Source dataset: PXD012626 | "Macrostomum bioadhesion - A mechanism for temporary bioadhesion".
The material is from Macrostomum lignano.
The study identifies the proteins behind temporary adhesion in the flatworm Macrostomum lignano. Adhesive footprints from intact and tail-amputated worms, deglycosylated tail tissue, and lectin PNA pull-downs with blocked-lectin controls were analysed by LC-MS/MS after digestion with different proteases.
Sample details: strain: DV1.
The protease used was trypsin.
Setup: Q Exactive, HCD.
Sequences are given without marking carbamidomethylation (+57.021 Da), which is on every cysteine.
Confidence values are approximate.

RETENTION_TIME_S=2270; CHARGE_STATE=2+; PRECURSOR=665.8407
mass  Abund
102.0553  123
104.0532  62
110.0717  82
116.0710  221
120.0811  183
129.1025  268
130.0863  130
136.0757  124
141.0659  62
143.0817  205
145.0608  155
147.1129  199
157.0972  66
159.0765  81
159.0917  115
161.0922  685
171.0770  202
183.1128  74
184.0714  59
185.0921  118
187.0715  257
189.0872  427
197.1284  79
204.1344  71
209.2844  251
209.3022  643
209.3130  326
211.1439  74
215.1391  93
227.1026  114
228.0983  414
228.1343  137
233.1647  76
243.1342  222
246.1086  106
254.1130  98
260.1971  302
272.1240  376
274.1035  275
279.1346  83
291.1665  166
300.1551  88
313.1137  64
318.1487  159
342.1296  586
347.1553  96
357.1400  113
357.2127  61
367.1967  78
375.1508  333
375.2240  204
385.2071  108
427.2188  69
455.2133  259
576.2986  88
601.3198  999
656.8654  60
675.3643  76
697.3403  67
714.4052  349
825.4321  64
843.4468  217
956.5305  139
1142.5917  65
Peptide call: TSGEIELPEDLK, high
Monoisotopic mass: 1329.6664 Da; Matched intensity: 63%; Bonds covered: 9 of 11; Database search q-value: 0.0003; Observed mass: 1329.667 Da
Annotation: 147.11 -> y1; 260.20 -> y2; 375.22 -> y3; 601.32 -> y5; 714.41 -> y6; 843.45 -> y7; 956.53 -> y8; 1142.59 -> y10; 189.09 -> b2; 246.11 -> b3; 375.15 -> b4; 129.10 -> y1-H2O; 130.09 -> y1-NH3; 357.21 -> y3-H2O; 825.43 -> y7-H2O; 171.08 -> b2-H2O; 228.10 -> b3-H2O; 357.14 -> b4-H2O; 161.09 -> a2; 347.16 -> a4; 145.06 -> internal SG; 159.08 -> internal GE-CO; 187.07 -> internal GE; 211.14 -> internal LP; 215.14 -> internal EI-CO; 227.10 -> internal PE; 243.13 -> internal EI; 274.10 -> internal SGE; 300.16 -> internal GEI; 342.13 -> internal PED; 455.21 -> internal LPED; 102.06 -> immonium E